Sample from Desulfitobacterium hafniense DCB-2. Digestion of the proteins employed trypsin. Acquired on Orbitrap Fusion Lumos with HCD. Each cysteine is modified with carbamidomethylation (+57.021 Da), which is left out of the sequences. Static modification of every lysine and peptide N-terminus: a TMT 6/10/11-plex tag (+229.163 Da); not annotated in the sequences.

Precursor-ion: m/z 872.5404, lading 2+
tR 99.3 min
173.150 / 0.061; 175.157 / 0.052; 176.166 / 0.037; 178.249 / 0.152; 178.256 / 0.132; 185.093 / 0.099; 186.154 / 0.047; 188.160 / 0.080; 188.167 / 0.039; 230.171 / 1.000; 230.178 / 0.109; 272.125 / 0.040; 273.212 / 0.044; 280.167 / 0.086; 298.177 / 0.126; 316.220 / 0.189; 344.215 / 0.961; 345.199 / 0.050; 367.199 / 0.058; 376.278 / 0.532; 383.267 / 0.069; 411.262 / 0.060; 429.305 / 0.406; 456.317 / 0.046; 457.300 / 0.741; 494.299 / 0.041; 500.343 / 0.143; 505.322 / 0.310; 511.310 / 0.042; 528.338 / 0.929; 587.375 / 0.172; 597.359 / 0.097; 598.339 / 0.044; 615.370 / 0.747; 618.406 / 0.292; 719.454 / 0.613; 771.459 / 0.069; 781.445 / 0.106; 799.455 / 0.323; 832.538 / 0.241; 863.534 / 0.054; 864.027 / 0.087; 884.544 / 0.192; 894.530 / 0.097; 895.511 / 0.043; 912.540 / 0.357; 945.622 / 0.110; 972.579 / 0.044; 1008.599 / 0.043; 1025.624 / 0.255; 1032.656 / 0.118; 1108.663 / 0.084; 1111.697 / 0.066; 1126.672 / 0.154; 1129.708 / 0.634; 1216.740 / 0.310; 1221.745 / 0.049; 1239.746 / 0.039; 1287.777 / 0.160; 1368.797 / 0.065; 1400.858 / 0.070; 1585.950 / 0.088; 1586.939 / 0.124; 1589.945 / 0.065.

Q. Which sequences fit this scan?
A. NLASPSLITLEK
Confidence: firm, 99%
Alternatives: none in contention

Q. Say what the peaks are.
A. 376.278: y1 | 505.322: y2 | 618.406: y3 | 719.454: y4 | 832.538: y5 | 945.622: y6 | 1032.656: y7 | 1129.708: y8 | 1216.740: y9 | 1287.777: y10 | 1400.858: y11 | 344.215: b1 | 457.300: b2 | 528.338: b3 | 615.370: b4 | 799.455: b6 | 912.540: b7 | 1025.624: b8 | 1126.672: b9 | 1239.746: b10 | 1368.797: b11 | 1111.697: y8-H2O | 511.310: b3-NH3 | 597.359: b4-H2O | 598.339: b4-NH3 | 781.445: b6-H2O | 894.530: b7-H2O | 895.511: b7-NH3 | 1008.599: b8-NH3 | 1108.663: b9-H2O | 1221.745: b10-H2O | 316.220: a1 | 429.305: a2 | 500.343: a3 | 587.375: a4 | 771.459: a6 | 884.544: a7 | 863.534: parent-H2O²⁺ | 864.027: parent-NH3²⁺ | 185.093: SP internal | 272.125: SPS internal | 280.167: PSL-H2O internal | 298.177: PSL internal | 411.262: PSLI internal | 230.171: whole tag

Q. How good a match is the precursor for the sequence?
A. The expected m/z is 872.5347, making the error +6.6 ppm.

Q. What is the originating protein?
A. Transcriptional regulator, XRE family (Dhaf_1035, B8FZM1), residues 39 to 50.